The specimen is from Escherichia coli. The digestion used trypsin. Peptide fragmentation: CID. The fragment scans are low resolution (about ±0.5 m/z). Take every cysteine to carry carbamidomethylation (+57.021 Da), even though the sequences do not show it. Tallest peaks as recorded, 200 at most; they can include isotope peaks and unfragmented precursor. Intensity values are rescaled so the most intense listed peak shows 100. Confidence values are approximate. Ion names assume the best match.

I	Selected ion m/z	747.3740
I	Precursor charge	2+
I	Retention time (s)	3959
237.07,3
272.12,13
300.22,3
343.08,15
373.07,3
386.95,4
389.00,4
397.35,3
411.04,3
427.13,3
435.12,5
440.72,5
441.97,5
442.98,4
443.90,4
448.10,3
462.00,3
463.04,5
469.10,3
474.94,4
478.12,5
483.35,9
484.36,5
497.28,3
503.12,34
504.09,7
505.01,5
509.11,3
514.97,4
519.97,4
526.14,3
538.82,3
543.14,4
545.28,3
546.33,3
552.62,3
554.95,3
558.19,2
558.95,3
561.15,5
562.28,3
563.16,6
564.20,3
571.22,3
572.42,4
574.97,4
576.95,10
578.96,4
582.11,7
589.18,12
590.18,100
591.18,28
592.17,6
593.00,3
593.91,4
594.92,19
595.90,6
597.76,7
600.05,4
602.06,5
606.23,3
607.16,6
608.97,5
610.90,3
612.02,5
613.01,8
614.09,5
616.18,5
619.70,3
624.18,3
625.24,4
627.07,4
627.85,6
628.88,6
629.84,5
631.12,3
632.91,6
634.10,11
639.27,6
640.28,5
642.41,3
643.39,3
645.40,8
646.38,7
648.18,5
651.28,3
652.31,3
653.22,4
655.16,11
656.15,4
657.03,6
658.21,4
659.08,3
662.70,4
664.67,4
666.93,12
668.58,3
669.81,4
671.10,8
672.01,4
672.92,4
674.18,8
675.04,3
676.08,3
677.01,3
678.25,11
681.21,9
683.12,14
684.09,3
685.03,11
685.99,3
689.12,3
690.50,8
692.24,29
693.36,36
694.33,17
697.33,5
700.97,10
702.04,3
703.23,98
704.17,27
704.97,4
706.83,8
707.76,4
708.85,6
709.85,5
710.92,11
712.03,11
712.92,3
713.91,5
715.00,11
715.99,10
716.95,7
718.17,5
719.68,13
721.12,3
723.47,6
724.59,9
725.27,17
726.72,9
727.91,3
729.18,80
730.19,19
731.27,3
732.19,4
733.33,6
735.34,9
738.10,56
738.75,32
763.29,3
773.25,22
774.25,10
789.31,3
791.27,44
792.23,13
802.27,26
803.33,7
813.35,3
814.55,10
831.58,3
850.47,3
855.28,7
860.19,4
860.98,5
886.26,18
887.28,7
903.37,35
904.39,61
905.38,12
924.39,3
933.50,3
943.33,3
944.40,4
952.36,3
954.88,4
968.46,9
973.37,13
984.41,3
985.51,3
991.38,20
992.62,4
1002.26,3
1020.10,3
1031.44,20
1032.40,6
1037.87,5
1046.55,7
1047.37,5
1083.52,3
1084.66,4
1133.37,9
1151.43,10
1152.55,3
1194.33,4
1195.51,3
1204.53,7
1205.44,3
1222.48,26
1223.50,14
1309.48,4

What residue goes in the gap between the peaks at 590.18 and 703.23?
Difference 113.05, in line with leucine or isoleucine (L/I) (residue mass 113.08).

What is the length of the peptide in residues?
Residue count: 13.

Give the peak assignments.
272.12  y2+
343.08  y3+
435.12  a4+
463.04  b4+
503.12  y4+
504.09  y4+ isotope
563.16  a5+
590.18  y5+
591.18  b5+
592.17  b5+ isotope
655.16  y11++
674.18  b6-H2O+
675.04  b6-H2O+ isotope
692.24  b6+
703.23  y6+
704.17  y6+ isotope
712.03  y12++
738.10  p-H2O++
773.25  b7-H2O+
791.27  b7+
792.23  b7+ isotope
802.27  y7+
803.33  y7+ isotope
903.37  y8+
904.39  b8+
905.38  b8+ isotope
973.37  b9-H2O+
991.38  b9+
1031.44  y9+
1032.40  y9+ isotope
1133.37  b10-H2O+
1151.43  b10+
1152.55  b10+ isotope
1222.48  b11+
1223.50  b11+ isotope
1309.48  y11+

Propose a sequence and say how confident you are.
- AIDYQTVISCAPR, 99%

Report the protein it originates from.
Galactokinase (galK, P0A6T4), residues 47 to 59.

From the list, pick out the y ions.
y2, y3, y4, y5, y6, y7, y8, y9, y11 and y12.

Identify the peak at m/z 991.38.
At m/z 991.38: b9+, corresponding to the first 9 residues (AIDYQTVIS), charge 1+.

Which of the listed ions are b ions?
b4, b5, b6, b7, b8, b9, b10 and b11.